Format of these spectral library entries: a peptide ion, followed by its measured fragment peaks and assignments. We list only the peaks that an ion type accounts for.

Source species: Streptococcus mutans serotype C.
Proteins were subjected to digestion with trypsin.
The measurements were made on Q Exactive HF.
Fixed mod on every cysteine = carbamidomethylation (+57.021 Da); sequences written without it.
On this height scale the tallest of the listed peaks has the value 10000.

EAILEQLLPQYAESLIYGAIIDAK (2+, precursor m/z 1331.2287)
201.086 [1069] "b2"
218.150 [897] "y2"
226.118 [1990] "internal-PQ"
243.135 [2194] "internal-LE"
258.110 [679] "internal-EQ"
314.172 [2512] "b3"
333.178 [677] "y3"
353.183 [1089] "internal-LEQ-H2O"
371.193 [2710] "internal-LEQ"
409.245 [632] "b4-H2O"
427.256 [1012] "b4"
446.263 [1018] "y4"
484.275 [2184] "internal-ILEQ"
538.291 [2328] "b5-H2O"
556.300 [806] "b5"
589.264 [2886] "internal-PQYAE"
666.347 [944] "b6-H2O"
669.396 [596] "y7-H2O"
684.357 [4478] "b6"
687.407 [1864] "y7"
779.435 [651] "b7-H2O"
797.438 [5029] "b7"
850.466 [3623] "y8"
963.550 [1083] "y9"
1163.674 [713] "y11"
1751.925 [10000] "y16"
1864.983 [826] "y17"
1865.991 [1030] "y17 13C"
Certainty: high, 99%

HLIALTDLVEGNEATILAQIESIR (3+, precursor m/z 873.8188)
251.150 [2235] "b2"
364.236 [1733] "b3"
375.235 [2101] "y3"
504.277 [1504] "y4"
745.422 [2417] "y6"
764.431 [2256] "b7"
816.457 [8984] "y7"
877.510 [2463] "b8"
929.541 [10000] "y8"
976.574 [4824] "b9"
1042.625 [1992] "y9"
1143.669 [2496] "y10"
1214.697 [1633] "y11"
Certainty: high, 99%